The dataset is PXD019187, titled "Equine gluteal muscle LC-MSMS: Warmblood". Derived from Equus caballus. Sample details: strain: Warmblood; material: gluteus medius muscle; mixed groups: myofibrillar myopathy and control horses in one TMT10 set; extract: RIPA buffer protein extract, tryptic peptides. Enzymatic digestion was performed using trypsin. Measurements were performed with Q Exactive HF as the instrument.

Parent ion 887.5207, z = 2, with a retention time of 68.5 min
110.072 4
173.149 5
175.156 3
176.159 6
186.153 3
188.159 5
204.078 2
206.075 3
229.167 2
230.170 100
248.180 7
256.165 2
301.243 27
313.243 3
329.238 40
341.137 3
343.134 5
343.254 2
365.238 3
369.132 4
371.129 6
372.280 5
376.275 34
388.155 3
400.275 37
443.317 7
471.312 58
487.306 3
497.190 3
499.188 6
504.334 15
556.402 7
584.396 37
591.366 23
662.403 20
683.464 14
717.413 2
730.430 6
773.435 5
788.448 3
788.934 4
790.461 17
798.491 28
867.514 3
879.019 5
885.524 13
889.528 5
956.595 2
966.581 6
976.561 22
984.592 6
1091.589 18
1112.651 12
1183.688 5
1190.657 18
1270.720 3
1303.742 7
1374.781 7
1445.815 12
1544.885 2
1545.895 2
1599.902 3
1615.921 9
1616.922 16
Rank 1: (tmt)-VAAIVDSVQASQK(tmt) [0.99]
Calculated mass: 1773.0402 Da
Share of listed intensity explained: 83%
Source protein: Muscle-restricted coiled-coil protein (CAVIN4, F7A8K8)
Order taken from the database: none
Ion assignments:
230.170  cleaved tag
471.312  b3
329.238  b1
584.396  b4
400.275  b2
376.275  y1
798.491  b6
301.243  a1
591.366  y3
976.561  y7
662.403  y4
1091.589  y8
1190.657  y9
790.461  y5
504.334  y2
683.464  b5
885.524  b7
1112.651  b9
1445.815  y12
1303.742  y10
443.317  a3
1374.781  y11
556.402  a4
984.592  b8
966.581  b8-H2O
889.528  y6
1183.688  b10
372.280  a2
773.435  y5-NH3
879.019  prec-NH3²⁺
867.514  b7-H2O
1270.720  b11
487.306  y2-NH3
256.165  AAI internal
956.595  a8